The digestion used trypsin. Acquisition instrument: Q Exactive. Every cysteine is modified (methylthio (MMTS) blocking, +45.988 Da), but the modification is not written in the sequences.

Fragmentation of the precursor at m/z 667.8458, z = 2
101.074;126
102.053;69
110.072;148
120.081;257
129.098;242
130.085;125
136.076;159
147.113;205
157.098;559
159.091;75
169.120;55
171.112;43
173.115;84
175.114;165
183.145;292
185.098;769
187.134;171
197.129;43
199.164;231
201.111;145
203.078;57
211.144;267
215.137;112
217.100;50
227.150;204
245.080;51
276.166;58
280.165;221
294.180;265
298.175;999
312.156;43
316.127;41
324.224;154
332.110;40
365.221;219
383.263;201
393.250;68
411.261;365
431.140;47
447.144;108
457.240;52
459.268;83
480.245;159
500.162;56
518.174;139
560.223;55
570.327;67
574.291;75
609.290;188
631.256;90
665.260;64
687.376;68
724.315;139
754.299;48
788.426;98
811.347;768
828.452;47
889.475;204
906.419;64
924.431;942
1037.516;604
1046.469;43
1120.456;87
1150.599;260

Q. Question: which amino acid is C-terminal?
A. K = lysine.

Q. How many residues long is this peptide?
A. Peptide length = 12 residues.

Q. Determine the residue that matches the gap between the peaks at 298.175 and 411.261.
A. The spacing comes out at 113.086. That corresponds to leucine or isoleucine (L/I), residue mass 113.084.

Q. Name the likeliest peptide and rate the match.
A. SPLLISDEDAFK, probability 0.99

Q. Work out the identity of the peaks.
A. 298.175 b3, 924.431 y8, 811.347 y7, 1037.516 y9, 157.098 a2, 411.261 b4, 211.144 internal-PL, 294.180 y2, 1150.599 y10, 120.081 F immonium, 280.165 b3-H2O, 365.221 y3, 147.113 y1, 383.263 a4, 609.290 y5, 480.245 y4, 724.315 y6, 130.085 y1-NH3, 393.250 b4-H2O, 906.419 y8-H2O, 431.140 internal-DEDA, 332.110 internal-SDE

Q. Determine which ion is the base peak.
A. The annotation at m/z 298.175 is b3, which stands for the first 3 residues (SPL), charge 1+.

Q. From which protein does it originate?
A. Switch-associated protein 70 (SWAP70, Q5F4B2), residues 106 to 117.

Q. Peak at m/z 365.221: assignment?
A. The peak at m/z 365.221 comes from y3, that is, the last 3 residues (AFK), charge 1+.

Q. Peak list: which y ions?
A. y1, y2, y3, y4, y5, y6, y7, y8, y9 and y10.